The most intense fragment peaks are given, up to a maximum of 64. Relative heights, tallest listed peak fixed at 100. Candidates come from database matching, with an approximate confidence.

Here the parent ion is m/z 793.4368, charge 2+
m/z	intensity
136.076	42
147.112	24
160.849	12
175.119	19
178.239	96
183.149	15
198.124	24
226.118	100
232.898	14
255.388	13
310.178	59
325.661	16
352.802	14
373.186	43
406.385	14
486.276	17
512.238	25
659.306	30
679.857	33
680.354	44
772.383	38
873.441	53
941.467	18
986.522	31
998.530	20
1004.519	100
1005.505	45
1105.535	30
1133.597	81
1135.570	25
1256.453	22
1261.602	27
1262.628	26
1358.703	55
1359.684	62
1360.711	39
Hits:
  KVPQFITLFSDYK	very strong, 99%
Theoretical neutral mass: 1584.8552 Da
Mass error: +2.4 ppm
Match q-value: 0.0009
Labelled peaks:
136.076	42	Y immonium
147.112	24	y(1)
160.849	12	?
175.119	19	?
178.239	96	?
183.149	15	?
198.124	24	?
226.118	100	?
232.898	14	?
255.388	13	?
310.178	59	y(2)
325.661	16	?
352.802	14	?
373.186	43	int(PQF)
406.385	14	?
486.276	17	int(PQFI)
512.238	25	y(4)
659.306	30	y(5)
679.857	33	y(11)++
680.354	44	y(11)++ iso1
772.383	38	y(6)
873.441	53	y(7)
941.467	18	?
986.522	31	y(8)
998.530	20	?
1004.519	100	?
1005.505	45	?
1105.535	30	?
1133.597	81	y(9)
1135.570	25	?
1256.453	22	?
1261.602	27	?
1262.628	26	?
1358.703	55	y(11)
1359.684	62	?
1360.711	39	?

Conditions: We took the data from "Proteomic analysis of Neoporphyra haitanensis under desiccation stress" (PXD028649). Sample species: Pyropia haitanensis. Sample details: material: thalli; treatment: hydrated (control). Protein cleavage by trypsin. Mass spectrometer Orbitrap Fusion Lumos, fragmentation HCD.